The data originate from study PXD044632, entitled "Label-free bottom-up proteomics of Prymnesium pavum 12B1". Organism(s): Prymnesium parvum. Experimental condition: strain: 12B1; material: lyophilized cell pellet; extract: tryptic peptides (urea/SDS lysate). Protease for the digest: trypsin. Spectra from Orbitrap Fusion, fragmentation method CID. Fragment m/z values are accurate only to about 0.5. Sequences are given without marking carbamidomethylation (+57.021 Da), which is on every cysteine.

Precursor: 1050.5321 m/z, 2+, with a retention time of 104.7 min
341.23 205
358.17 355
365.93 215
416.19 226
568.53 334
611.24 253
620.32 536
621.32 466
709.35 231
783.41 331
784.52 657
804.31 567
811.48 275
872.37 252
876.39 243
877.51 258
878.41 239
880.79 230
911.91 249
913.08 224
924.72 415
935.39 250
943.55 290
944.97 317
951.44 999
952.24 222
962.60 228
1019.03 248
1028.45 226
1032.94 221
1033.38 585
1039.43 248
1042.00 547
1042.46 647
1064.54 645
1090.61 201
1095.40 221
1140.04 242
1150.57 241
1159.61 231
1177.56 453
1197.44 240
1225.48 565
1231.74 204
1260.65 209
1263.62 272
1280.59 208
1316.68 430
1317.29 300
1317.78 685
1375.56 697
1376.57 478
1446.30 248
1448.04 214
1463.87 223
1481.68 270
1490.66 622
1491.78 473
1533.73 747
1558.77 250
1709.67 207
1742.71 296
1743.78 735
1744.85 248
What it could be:
* LVELLSEGTNNFYVYNPK: good, 90%
Modified residues: none
Elemental formula: C97H146N22O30
Monoisotopic mass: 2099.0575 Da
Precursor mass error: -3.7 ppm
Measured neutral mass: 2099.050 Da
Order taken from the database: L1-L5, S6-E7, G8-F12, V14-Y15, N16-K18
Marked peaks: 341.23 y3-NH3+, 358.17 y3+, 568.53 b5+, 620.32 y5+, 783.41 y6+, 784.52 b7+, 1039.43 b10-NH3+, 1042.46 precursor-NH3++, 1316.68 y11+, 1317.78 b12+, 1463.87 b13-NH3+, 1742.71 b15+